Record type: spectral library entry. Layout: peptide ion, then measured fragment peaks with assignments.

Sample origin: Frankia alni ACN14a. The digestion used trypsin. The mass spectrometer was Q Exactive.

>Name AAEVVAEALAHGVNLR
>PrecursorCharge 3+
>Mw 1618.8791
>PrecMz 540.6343
m/z, интенсивность, отнесение
1150.642, 159, y(11)+
1079.594, 158, y(10)+
950.555, 260, y(9)+
879.517, 299, y(8)+
798.484, 124, 
766.432, 744, y(7)+
695.396, 700, y(6)+
685.400, 208, 
674.890, 155, y(13)++
625.354, 481, y(12)++
614.364, 133, 
575.820, 646, y(11)++
558.336, 574, y(5)+
531.298, 100, y(10)-H2O++
475.779, 212, y(9)++
440.261, 134, y(8)++
385.208, 125, internal AEAL
383.719, 117, y(7)++
371.192, 328, b(4)+
348.201, 264, y(6)++
343.199, 133, a(4)+
300.155, 206, internal AEV
284.197, 116, 
272.124, 935, b(3)+
229.118, 237, internal EV
201.123, 280, internal EV-CO
201.087, 423, internal AE
199.144, 118, internal VV
197.128, 96, 
185.165, 109, 
183.113, 145, 
175.119, 306, y(1)+
173.092, 133, internal AE-CO
171.149, 188, internal VV-CO
171.113, 317, internal VA
143.118, 153, internal VA-CO
143.082, 1000, b(2)+
136.076, 170, 
120.081, 223, 
115.087, 616, a(2)+
Estimated probability: 0.99